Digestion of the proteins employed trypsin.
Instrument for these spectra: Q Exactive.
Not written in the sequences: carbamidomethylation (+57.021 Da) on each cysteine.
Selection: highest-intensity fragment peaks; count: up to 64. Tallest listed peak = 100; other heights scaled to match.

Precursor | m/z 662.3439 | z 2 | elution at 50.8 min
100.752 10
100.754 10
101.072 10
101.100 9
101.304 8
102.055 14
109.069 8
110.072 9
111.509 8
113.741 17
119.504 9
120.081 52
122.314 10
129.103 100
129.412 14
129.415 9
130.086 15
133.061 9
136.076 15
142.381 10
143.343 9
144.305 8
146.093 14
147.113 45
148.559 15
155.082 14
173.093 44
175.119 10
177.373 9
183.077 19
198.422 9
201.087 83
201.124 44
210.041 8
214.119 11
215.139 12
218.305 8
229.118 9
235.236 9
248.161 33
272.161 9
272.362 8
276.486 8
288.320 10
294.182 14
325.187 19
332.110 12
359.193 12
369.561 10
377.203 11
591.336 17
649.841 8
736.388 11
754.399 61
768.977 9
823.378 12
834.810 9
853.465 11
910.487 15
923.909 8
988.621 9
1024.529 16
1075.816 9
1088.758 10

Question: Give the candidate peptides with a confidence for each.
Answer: EAVNGVYTIETK 99%

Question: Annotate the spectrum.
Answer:
| m/z | ion |
|---|---|
| 129.103 | y(1)-H2O+ |
| 201.087 | b(2)+ |
| 754.399 | y(6)+ |
| 147.113 | y(1)+ |
| 173.093 | a(2)+ |
| 248.161 | y(2)+ |
| 183.077 | b(2)-H2O+ |
| 591.336 | y(5)+ |
| 1024.529 | y(9)+ |
| 130.086 | y(1)-NH3+ |
| 910.487 | y(8)+ |
| 136.076 | imm. Y |
| 102.055 | a(1)+ |
| 359.193 | y(3)-H2O+ |
| 377.203 | y(3)+ |
| 853.465 | y(7)+ |
| 736.388 | y(6)-H2O+ |
| 272.161 | a(3)+ |

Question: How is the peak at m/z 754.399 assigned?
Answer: m/z 754.399 is due to y(6)+, that is, the last 6 residues (YTIETK), charge 1+.

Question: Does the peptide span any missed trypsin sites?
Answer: No missed sites.